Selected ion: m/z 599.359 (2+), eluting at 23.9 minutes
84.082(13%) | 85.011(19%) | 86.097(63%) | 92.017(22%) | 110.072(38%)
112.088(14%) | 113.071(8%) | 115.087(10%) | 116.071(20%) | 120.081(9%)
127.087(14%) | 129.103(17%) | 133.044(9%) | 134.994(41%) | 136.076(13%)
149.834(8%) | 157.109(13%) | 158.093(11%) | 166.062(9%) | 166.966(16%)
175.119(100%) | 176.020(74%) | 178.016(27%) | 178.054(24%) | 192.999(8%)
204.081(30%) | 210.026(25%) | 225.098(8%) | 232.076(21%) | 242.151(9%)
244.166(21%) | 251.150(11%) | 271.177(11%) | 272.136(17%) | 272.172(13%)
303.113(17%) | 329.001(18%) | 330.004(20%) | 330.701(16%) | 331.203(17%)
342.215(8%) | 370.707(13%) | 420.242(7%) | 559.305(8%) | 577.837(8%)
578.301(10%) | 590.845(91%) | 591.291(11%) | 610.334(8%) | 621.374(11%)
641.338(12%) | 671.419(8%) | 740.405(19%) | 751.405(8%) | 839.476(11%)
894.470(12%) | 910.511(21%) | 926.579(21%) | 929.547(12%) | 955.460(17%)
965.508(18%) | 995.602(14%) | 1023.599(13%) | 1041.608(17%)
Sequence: RDAALNVVAIR
Confidence in the match: 99%
Theoretical neutral mass: 1196.6990 Da
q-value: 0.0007
Source protein: CRISPR-associated protein Csb1 (csb, A0A0S4KVR9)
Organism: Candidatus Nitrospira
Peak labels:
y(1)+ 175.119
precursor-NH3++ 590.845
imm. L/I 86.097
y(9)+ 926.579
b(9)+ 910.511
b(7)+ 740.405
b(2)+ 272.136
y(10)+ 1041.608
a(10)+ 995.602
imm. R-NH3 112.088
b(7)++ 370.707
b(10)+ 1023.599
y(1)-H2O+ 157.109
b(6)+ 641.338
y(1)-NH3+ 158.093
y(2)-NH3+ 271.177
b(8)+ 839.476
y(6)+ 671.419
y(3)-NH3+ 342.215
b(8)++ 420.242

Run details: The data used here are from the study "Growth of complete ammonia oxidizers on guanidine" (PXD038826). Sample organism: Candidatus Nitrospira inopinata. Proteins were cut into peptides with trypsin. Setup: Q Exactive HF, HCD.